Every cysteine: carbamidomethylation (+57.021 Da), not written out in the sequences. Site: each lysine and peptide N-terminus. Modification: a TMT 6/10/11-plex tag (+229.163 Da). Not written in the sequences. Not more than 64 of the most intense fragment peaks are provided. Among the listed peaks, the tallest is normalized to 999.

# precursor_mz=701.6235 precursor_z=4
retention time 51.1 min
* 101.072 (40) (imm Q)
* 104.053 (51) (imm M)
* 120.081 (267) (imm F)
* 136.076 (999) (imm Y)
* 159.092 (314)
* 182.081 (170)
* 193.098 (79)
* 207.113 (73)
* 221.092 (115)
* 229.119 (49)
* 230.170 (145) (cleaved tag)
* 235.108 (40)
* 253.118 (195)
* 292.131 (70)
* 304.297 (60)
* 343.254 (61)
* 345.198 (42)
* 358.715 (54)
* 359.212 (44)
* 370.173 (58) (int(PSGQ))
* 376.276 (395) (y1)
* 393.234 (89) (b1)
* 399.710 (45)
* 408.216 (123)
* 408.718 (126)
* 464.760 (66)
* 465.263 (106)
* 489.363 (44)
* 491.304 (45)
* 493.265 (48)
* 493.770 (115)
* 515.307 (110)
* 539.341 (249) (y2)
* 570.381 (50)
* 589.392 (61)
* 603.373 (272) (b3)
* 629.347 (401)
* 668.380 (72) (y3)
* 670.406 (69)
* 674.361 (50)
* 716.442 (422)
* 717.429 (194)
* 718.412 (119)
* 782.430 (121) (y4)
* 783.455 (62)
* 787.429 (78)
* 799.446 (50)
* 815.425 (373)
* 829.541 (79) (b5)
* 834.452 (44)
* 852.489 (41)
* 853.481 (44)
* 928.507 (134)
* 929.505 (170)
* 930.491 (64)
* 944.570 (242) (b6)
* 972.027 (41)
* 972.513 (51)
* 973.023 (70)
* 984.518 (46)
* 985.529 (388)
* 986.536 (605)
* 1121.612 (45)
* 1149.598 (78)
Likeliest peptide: YPLIIDPSGQATEFIM[Oxidation]NEYK - strong
PTMs: oxidation on M16
Calculated monoisotopic mass: 2802.4556 Da
Mass error: +3.3 ppm
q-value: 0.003
Neutral mass: 2802.465 Da

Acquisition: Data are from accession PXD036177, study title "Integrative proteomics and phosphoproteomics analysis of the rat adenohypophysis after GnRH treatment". The specimen is from Rattus norvegicus. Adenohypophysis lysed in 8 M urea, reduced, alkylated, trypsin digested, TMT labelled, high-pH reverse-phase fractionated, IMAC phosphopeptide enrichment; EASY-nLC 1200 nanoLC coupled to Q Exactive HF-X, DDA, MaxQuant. Experimental condition: material: adenohypophysis; multiplexed conditions: negative control and GnRH (gonadorelin) treated. Proteins were subjected to digestion with trypsin. The fragments were produced by HCD.